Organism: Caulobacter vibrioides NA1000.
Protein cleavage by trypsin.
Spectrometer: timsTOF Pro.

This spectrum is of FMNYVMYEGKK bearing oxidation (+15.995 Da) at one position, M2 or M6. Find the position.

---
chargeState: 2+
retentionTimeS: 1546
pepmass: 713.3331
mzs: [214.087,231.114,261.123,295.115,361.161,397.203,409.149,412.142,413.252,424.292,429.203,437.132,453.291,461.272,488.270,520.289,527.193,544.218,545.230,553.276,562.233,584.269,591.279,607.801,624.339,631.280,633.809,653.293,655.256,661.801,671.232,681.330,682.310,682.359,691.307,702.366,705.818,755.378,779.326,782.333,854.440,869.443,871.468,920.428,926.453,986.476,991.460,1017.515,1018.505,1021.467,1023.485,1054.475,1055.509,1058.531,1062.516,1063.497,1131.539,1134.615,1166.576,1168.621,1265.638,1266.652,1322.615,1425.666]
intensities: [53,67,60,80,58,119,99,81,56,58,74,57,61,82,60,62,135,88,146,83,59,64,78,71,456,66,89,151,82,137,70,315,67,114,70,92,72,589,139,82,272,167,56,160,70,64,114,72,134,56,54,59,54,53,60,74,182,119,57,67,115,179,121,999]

Evidence: y6 at 755.378, y7 at 854.440 and y9 at 1131.539. Fits M2. Does not fit M6. The site is M2, that is, FM[Oxidation]NYVMYEGKK.

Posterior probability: 0.99
What each peak is:
231.114	b2-CH4SO
295.115	b2
409.149	b3
461.272	y4
624.339	y5
631.280	b10-H2O^2+
681.330	p-CH4SO^2+
755.378	y6
854.440	y7
1017.515	y8
1131.539	y9